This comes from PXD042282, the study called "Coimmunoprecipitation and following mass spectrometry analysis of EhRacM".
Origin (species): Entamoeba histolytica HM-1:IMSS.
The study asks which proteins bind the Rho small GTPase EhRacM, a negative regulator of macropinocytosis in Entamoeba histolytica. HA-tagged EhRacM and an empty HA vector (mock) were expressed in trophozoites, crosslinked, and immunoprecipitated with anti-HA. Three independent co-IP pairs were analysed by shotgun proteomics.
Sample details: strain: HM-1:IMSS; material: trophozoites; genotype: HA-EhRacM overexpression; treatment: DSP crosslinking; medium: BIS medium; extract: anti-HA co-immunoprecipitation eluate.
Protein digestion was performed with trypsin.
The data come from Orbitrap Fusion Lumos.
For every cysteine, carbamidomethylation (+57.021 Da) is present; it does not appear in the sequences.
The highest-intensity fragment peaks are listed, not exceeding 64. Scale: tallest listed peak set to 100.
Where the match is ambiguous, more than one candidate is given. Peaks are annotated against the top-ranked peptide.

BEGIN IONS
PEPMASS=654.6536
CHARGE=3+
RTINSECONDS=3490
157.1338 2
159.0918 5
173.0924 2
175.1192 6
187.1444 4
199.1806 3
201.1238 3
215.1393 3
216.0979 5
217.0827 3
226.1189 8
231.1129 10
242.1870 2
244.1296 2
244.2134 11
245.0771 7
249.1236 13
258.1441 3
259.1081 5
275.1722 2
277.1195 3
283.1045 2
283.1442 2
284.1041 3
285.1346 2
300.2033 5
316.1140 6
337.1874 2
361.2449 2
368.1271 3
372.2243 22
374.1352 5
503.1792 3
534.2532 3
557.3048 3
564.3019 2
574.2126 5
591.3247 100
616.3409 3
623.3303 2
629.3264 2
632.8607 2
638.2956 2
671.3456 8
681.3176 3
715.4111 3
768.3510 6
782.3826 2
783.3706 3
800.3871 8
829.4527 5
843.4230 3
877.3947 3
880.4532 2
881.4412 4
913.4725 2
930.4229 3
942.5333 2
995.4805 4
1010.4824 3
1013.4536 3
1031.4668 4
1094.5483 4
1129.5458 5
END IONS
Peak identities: y3 at 372.22, a2 at 249.12, y6 at 671.35, y7 at 800.39, int(DEA) at 316.11, b2-H2O at 259.11, y10 at 1129.55, b5-H2O at 574.21, b3-H2O at 374.14, b9-H2O at 1031.47, y15++ at 843.42, y5 at 557.30, b8-H2O at 930.42, b4-H2O at 503.18, y2-NH3 at 258.14, b2 at 277.12, y7-NH3 at 783.37, y7-H2O at 782.38, y11++ at 629.33, y2 at 275.17, y8 at 913.47
Interpretation: EFDEALKDTLENGQPQK
Reliability: very strong, 99%
PTMs: none | Chemical formula: C84H132N22O32 | Monoisotopic mass: 1960.9378 Da | Backbone bonds with an ion: 9 of 16 | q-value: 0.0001 | Taxon: Entamoeba histolytica | Stretches of unproven order: E1-F2, D3-L6, D8-T9, G13-Q14, Q16-K17